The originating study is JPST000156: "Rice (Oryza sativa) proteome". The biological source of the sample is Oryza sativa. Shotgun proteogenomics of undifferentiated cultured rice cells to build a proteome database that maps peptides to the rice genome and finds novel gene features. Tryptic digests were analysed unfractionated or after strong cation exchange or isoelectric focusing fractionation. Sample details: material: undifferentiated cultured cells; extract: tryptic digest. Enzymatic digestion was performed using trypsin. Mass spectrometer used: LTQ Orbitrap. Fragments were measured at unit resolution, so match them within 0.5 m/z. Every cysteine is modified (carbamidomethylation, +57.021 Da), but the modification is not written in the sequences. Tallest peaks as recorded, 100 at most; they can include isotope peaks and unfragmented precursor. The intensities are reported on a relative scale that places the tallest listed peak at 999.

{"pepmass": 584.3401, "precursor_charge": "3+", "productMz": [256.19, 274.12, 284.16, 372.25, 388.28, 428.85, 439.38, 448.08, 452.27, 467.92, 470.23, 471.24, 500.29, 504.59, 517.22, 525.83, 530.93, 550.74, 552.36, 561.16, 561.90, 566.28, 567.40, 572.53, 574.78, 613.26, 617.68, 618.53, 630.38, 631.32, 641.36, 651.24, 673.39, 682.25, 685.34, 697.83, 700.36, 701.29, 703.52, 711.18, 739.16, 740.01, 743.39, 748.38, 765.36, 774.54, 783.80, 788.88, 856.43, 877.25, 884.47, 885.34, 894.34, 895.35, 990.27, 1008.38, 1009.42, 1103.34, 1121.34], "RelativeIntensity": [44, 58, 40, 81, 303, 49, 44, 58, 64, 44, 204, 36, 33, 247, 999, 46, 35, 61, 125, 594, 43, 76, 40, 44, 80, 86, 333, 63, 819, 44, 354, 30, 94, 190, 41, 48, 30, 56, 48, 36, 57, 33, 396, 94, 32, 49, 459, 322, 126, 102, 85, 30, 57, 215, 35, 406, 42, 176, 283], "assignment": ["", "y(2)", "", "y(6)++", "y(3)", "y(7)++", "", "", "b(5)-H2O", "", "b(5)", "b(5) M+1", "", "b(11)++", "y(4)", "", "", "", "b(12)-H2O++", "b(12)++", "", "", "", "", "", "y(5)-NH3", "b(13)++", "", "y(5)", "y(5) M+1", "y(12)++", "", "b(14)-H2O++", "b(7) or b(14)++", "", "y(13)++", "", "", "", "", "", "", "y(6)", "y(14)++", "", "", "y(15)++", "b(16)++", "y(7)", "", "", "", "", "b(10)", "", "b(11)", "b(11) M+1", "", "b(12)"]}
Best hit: LAATLPDGGVLLLENVR
Match confidence: 0.99
Alternative assignments: -
Molecular formula: C78H135N21O24 | Monoisotopic mass: 1749.9989 Da | Share of listed intensity explained: 81% | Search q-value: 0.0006 | Protein match: Phosphoglycerate kinase (Os06g0668200, Q655T1) | Location: 106-122 | Taxon: Oryza sativa | Residues whose order the peaks leave open: L1-A2, P6-V10